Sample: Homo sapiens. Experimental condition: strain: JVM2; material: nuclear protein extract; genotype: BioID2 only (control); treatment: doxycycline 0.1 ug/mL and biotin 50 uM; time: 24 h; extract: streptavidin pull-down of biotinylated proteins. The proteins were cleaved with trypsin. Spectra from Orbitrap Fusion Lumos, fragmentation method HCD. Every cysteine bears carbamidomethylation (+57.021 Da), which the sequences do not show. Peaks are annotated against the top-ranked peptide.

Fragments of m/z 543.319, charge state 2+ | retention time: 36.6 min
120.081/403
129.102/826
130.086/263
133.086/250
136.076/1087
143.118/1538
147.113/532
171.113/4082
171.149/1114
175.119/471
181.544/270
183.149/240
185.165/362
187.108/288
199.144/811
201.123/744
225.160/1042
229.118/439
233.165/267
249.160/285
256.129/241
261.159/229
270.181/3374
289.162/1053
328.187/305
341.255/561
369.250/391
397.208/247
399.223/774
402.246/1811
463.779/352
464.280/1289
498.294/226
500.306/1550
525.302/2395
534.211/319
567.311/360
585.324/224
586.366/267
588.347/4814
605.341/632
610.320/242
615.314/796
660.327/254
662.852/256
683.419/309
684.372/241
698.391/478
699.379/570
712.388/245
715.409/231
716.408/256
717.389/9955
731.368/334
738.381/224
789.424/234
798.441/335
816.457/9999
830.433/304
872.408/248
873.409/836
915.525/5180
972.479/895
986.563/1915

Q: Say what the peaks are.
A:
175.119,y1 +R
289.162,y3 +GG
402.246,y4 +I
588.347,y6 +SV
717.389,y7 +E
816.457,y8 +V
915.525,y9 +V
986.563,y10 +A
171.113,b2 +VA
270.181,b3 +V
369.250,b4 +V
498.294,b5 +E
585.324,b6 +S
699.379,y7-H2O
798.441,y8-H2O
567.311,b6-H2O
143.118,a2
341.255,a4
171.149,int(VV-CO)
187.108,int(SV)
199.144,int(VV)
201.123,int(VE-CO)
229.118,int(VE)
328.187,int(VVE)
399.223,int(AVVE)

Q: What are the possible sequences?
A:
* VAVVESVIGGR, 99%

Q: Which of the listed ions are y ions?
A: y1, y3, y4, y6, y7, y8, y9 and y10.